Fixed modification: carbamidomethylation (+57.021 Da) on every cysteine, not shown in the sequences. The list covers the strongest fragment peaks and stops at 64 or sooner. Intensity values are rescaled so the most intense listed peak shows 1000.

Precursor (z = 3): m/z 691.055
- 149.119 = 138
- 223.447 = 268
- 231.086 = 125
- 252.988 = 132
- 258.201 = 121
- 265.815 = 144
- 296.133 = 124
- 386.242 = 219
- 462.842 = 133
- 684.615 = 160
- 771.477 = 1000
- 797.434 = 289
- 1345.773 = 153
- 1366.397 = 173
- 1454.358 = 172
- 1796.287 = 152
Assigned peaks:
y(7)	771.477
y(7) 2+	386.242
b(8)	797.434
Candidates, best first:
  VGLLDADIYGPSVPLMLGLK [0.60]

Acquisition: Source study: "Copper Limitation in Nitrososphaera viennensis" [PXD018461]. The sample was sourced from Nitrososphaera viennensis EN76. Conditions of this sample: strain: EN76; material: cells; treatment: copper limitation (TETA chelator); time: 13 days; extract: TRIzol protein extract. Peptides were produced with trypsin as the protease. What were the spectra measured on? Q Exactive Plus. Note that fragments of known charge are reported as if singly charged.